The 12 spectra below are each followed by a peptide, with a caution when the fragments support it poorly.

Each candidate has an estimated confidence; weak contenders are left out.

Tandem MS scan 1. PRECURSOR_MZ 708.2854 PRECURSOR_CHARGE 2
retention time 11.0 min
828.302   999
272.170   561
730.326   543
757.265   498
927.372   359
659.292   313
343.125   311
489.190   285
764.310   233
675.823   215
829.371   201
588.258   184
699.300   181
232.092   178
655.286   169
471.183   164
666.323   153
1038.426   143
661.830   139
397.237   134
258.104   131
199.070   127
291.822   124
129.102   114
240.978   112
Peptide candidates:
1. SGSEQVAGNM(ox)S(ph)PR - 0.90
Molecular formula: C51H87N18O25PS
Precursor mass error: +1.0 ppm
Matched intensity: 67%
Source protein: DNA replication licensing factor mcm-4 (mcm-4, Q95XQ8)
Neutral mass: 1414.556 Da
Stretches of unproven order: S1-S3, E4-Q5, G8-S11, P12-R13
Annotation: y2+ +PR 272.170; y6+ 757.265; y7+ +A 828.302; y8+ +V 927.372; b3+ +SGS 232.092; b5+ +EQ 489.190; b6+ +V 588.258; b7+ +A 659.292; y7-H3PO4+ 730.326; b4-H2O+ 343.125; b5-H2O+ 471.183

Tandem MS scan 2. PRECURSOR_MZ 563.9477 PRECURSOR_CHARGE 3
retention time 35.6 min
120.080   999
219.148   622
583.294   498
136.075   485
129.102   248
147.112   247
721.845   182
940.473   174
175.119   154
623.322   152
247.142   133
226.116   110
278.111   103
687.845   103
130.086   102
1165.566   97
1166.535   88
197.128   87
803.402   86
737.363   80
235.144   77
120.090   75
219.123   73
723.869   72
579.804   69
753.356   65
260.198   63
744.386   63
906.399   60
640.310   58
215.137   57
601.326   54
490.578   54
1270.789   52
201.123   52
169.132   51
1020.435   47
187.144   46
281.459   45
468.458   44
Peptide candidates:
1. FVYNPQHDDELALK with an M+1 precursor - 0.99
Molecular formula: C77H113N19O24
Matched intensity: 71%
Source protein: SH3 domain-containing protein (cdap-2, Q6A573)
Neutral mass: 1688.821 Da (M+1 peak)
Stretches of unproven order: F1-V2, P5-Q6, D8-A12
Annotation: y1+ +K 147.112; y2+ +L 260.198; y7+ 803.402; y8+ +H 940.473; y10+ +PQ 1165.566; y10++ 583.294; y11++ +N 640.310; y12++ +Y 721.845; b2+ +FV 247.142; y1-H2O+ 129.102; y1-NH3+ 130.086; a2+ 219.148; PQ internal 226.116; YN internal 278.111; imm F 120.080; imm Y 136.075

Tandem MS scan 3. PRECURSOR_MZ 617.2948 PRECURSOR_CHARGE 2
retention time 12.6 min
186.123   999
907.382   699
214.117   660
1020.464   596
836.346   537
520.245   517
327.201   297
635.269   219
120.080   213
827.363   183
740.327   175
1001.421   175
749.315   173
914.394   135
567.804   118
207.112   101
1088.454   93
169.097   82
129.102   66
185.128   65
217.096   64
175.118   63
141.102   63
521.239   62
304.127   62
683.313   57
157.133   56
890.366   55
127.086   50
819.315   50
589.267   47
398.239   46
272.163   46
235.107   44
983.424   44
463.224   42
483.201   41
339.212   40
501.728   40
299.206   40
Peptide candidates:
1. NVLASNN(deam)GSNSR - 0.99
Molecular formula: C47H80N18O21
Precursor mass error: +0.4 ppm
Matched intensity: 72%
Source protein: Tudor domain-containing protein (rsd-6, Q19491)
Neutral mass: 1232.575 Da
Stretches of unproven order: N1-V2, S9-S11
Annotation: y1+ +R 175.118; y4+ +SNS 463.224; y5+ +G 520.245; y6+ +N(deam) 635.269; y7+ +N 749.315; y8+ +S 836.346; y9+ +A 907.382; y10+ +L 1020.464; b2+ +NV 214.117; b3+ +L 327.201; b4+ +A 398.239; y8-NH3+ 819.315; y10-H2O++ 501.728; a2+ 186.123; a3+ 299.206; LA-CO internal 157.133; LA internal 185.128

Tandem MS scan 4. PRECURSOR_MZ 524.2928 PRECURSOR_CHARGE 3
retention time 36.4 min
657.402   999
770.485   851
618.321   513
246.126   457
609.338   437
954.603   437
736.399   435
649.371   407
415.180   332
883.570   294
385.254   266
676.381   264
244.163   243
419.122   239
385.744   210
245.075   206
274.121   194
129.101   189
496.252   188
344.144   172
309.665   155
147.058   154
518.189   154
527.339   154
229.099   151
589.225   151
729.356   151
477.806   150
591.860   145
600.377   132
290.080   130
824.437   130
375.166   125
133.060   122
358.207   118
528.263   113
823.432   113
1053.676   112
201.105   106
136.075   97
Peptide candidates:
1. VC(pam)DEVAIIGSKPLR - 0.90
Molecular formula: C68H119N19O21S
Precursor mass error: +1.1 ppm
Matched intensity: 65%
Source protein: Small ribosomal subunit protein eS17 (rps-17, O01692)
Neutral mass: 1569.857 Da
Stretches of unproven order: S10-K11, P12-R14
Annotation: y3+ +PLR 385.254; y5+ +SK 600.377; y6+ +G 657.402; y7+ +I 770.485; y7++ 385.744; y8+ +I 883.570; y9+ +A 954.603; y9++ 477.806; y10+ +V 1053.676; y10++ 527.339; y11++ +E 591.860; y12++ +D 649.371; y13++ +C(pam) 736.399; b2+ +VC(pam) 274.121; b4+ +DE 518.189; a2+ 246.126; DE internal 245.075; C(pam)D internal 290.080; DEV internal 344.144; DEVA internal 415.180; C(pam)DE internal 419.122

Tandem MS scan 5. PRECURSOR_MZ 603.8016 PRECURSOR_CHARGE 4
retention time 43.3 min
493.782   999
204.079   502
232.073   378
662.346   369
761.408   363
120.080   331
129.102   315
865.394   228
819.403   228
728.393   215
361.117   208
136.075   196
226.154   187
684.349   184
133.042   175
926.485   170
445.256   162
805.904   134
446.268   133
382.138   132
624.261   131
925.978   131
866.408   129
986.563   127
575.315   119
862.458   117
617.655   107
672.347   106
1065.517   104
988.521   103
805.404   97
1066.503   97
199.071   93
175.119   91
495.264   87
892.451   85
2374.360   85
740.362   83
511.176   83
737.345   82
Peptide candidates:
1. C(cam)AESLGALLEHEDPKVSESALR with an M+1 precursor - 0.99
Molecular formula: C101H167N29O37S
Matched intensity: 64%
Source protein: E3 ubiquitin-protein ligase hecd-1 (hecd-1, V6CLA2)
Neutral mass: 2411.177 Da (M+1 peak)
Stretches of unproven order: C1-A2, S4-L5, G6-L8, L9-E10, H11-D13, S19-L21
Annotation: y1+ +R 175.119; y4+ +SAL 446.268; y5+ +E 575.315; y6+ +S 662.346; y7+ +V 761.408; y8++ +K 445.256; y9+ +P 986.563; y9++ 493.782; y12++ +HED 684.349; y14++ +LE 805.404; y17++ +GAL 925.978; y17+++ 617.655; b2+ +C(cam)A 232.073; b3+ +E 361.117; y13-NH3++ 740.362; b16-H2O++ 866.408; a1+ 133.042; a2+ 204.079; PK internal 226.154; EHED internal 511.176; y14++ 13C 805.904; y17++ 13C 926.485

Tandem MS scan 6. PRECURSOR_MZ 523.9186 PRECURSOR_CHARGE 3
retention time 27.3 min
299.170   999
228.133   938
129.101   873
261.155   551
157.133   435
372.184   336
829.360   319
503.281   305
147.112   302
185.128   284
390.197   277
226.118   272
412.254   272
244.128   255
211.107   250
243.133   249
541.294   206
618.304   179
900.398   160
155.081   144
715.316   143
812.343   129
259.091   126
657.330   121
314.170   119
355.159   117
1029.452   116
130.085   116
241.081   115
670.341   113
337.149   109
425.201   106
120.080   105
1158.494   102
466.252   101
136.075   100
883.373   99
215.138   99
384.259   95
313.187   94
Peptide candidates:
1. VQALEEANN(-nh3)DLENK - 0.65
2. VQALEEAN(-nh3)NDLENK - 0.10
Neutral mass: 1568.734 Da
Annotation, taking the likeliest candidate: y1+ +K 147.112; y2+ +N 261.155; y3+ +E 390.197; y4+ +L 503.281; y5+ +D 618.304; y6+ +N(-nh3) 715.316; y7+ +N 829.360; y8+ +A 900.398; y9+ +E 1029.452; y10+ +E 1158.494; b2+ +VQ 228.133; b3+ +A 299.170; b4+ +L 412.254; b5+ +E 541.294; b6+ +E 670.341; y1-H2O+ 129.101; y1-NH3+ 130.085; y2-NH3+ 244.128; y3-H2O+ 372.184; y7-NH3+ 812.343; y8-NH3+ 883.373; b2-NH3+ 211.107; a4+ 384.259; AL-CO internal 157.133; AL internal 185.128; LE-CO internal 215.138; EE-H2O internal 241.081; LE internal 243.133; EE internal 259.091; QAL internal 313.187; ALE internal 314.170

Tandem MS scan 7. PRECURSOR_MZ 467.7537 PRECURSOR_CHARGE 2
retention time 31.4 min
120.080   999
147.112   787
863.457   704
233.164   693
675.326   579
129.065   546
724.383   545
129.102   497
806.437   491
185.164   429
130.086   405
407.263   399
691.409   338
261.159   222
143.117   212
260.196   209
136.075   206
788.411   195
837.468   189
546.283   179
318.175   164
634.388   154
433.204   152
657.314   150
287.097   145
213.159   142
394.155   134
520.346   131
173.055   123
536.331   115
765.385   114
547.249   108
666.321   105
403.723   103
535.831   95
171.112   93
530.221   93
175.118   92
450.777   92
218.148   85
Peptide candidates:
1. AGN(deam)GNIFIK - 0.99
Molecular formula: C42H67N11O13
Precursor mass error: +0.9 ppm
Matched intensity: 62%
Source protein: Polyadenylate-binding protein (pab-2, Q19579)
Neutral mass: 933.493 Da
Stretches of unproven order: none
Annotation: y1+ +K 147.112; y2+ +I 260.196; y3+ +F 407.263; y4+ +I 520.346; y5+ +N 634.388; y6+ +G 691.409; y7+ +N(deam) 806.437; y7++ 403.723; y8+ +G 863.457; b2+ +AG 129.065; y1-H2O+ 129.102; y1-NH3+ 130.086; GN(deam) internal 173.055; IF-CO internal 233.164; IF internal 261.159; N(deam)GN internal 287.097; imm F 120.080

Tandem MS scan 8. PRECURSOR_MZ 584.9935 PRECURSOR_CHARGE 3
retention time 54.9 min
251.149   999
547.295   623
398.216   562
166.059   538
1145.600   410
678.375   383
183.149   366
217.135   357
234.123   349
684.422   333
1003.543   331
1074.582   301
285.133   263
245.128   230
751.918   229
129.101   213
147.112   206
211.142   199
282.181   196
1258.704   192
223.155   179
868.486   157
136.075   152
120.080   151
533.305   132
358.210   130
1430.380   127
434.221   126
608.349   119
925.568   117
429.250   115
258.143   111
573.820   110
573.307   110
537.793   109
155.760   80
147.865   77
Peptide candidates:
1. IHFPLAAYT(-h2o)PLISAEK - 0.85
Molecular formula: C85H129N19O21
Precursor mass error: -1.4 ppm
Matched intensity: 75%
Source protein: Tubulin alpha-2 chain (tba-2, P34690)
Neutral mass: 1751.959 Da
Stretches of unproven order: I1-H2, Y8-P10, S13-E15
Annotation: y1+ +K 147.112; y4+ +SAE 434.221; y9+ 1003.543; y10+ +A 1074.582; y10++ 537.793; y11+ +A 1145.600; y11++ 573.307; y12+ +L 1258.704; y13++ +P 678.375; y14++ +F 751.918; b2+ +IH 251.149; b3+ +F 398.216; b5+ +PL 608.349; b10++ 547.295; y1-H2O+ 129.101; y2-H2O+ 258.143; a2+ 223.155; PL-CO internal 183.149; PL internal 211.142; FP internal 245.128; PLA internal 282.181; HF internal 285.133; FPL internal 358.210; FPLA internal 429.250; imm F 120.080; imm Y 136.075

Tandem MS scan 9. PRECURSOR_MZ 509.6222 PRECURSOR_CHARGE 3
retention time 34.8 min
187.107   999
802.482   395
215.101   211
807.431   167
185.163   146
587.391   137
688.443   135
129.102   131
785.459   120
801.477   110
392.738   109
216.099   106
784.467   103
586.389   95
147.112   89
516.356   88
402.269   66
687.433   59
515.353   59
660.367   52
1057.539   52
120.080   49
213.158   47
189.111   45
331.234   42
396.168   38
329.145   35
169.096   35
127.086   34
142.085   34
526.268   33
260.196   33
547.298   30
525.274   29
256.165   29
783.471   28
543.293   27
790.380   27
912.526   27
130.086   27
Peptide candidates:
1. IGGIKPVAGGEVWSR with an M+1 precursor - 0.60
2. KIVYKQYSDAAIK - 0.20
Neutral mass: 1525.845 Da (M+1 peak)
Annotation, taking the likeliest candidate: y4+ 547.298; y7+ +GGE 790.380; y10+ +PVA 1057.539

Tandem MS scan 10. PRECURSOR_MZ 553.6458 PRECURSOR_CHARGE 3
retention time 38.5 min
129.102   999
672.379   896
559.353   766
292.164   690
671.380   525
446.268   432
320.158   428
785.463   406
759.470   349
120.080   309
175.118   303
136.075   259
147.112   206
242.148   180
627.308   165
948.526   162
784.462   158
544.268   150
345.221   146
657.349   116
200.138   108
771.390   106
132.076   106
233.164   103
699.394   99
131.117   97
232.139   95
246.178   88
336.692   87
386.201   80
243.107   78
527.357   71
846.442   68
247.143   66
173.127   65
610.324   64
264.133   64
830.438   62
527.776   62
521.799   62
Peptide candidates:
1. AKEAGSINQSLLTLGR with an M+1 precursor - 0.99
Molecular formula: C70H124N22O24
Matched intensity: 29%
Source protein: Kinesin-like protein (bmk-1, G5ECF4)
Neutral mass: 1657.916 Da (M+1 peak)
Stretches of unproven order: A1-K2, E3-S6, S10-L11
Annotation: y1+ +R 175.118; y2+ +G 232.139; y3+ +L 345.221; y4+ +T 446.268; y5+ +L 559.353; y7+ +SL 759.470; b2+ +AK 200.138; b6+ 544.268; b7+ +I 657.349; b8+ +N 771.390; b8++ 386.201

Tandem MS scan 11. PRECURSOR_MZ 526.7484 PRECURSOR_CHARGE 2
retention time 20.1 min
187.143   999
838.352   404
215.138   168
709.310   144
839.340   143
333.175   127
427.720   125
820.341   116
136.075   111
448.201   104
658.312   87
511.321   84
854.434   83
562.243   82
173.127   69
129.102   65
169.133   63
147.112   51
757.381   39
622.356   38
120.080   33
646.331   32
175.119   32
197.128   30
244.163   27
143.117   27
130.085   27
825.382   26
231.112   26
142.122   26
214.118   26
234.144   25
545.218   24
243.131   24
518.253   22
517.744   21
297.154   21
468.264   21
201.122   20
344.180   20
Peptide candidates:
1. TIEFNN(deam)GEK - 0.99
Molecular formula: C45H69N11O18
Precursor mass error: +0.0 ppm
Matched intensity: 68%
Source protein: Ubiquitin carboxyl-terminal hydrolase 7 (math-33, Q7JKC3)
Neutral mass: 1051.482 Da
Stretches of unproven order: T1-I2, G7-E8
Annotation: y1+ +K 147.112; y3+ +GE 333.175; y4+ +N(deam) 448.201; y5+ +N 562.243; y6+ +F 709.310; y7+ +E 838.352; b2+ +TI 215.138; b3+ +E 344.180; y1-H2O+ 129.102; y1-NH3+ 130.085; y5-NH3+ 545.218; y7-H2O+ 820.341; b2-H2O+ 197.128; a2+ 187.143; p-H2O++ 517.744; IE internal 243.131; imm F 120.080

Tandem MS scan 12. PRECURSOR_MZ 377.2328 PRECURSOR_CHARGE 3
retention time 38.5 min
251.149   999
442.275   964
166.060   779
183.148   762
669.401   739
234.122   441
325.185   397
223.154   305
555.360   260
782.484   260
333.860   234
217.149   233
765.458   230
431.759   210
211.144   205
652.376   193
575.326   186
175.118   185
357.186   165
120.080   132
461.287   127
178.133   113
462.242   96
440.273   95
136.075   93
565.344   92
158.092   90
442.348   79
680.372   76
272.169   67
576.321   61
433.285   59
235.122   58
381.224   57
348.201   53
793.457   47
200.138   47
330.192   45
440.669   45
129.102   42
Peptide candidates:
1. IHPINLLT(-h2o)AR - 0.85
Molecular formula: C52H88N16O12
Precursor mass error: -0.2 ppm
Matched intensity: 70%
Source protein: RNA-binding protein RO60 (rop-1, Q27274)
Neutral mass: 1128.677 Da
Stretches of unproven order: I1-H2, L7-A9
Annotation: y1+ +R 175.118; y4+ +LT(-h2o)A 442.275; y5+ +L 555.360; y6+ +N 669.401; y7+ +I 782.484; y8++ +P 440.273; b2+ +IH 251.149; b3+ +P 348.201; b4+ +I 461.287; b5+ +N 575.326; y1-NH3+ 158.092; y6-NH3+ 652.376; y7-NH3+ 765.458; y8-NH3++ 431.759; b3-H2O+ 330.192; a2+ 223.154; p++ 565.344; PI-CO internal 183.148; PI internal 211.144; PIN internal 325.185; HPIN internal 462.242

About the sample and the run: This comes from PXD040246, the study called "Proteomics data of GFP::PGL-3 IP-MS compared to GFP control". The material is from Caenorhabditis elegans. Sample details: material: embryos; treatment: heat stress (26 °C); extract: GFP-Trap immunoprecipitation. Protease for the digest: trypsin. Spectra were acquired by HCD fragmentation; the instrument was Orbitrap Exploris 480.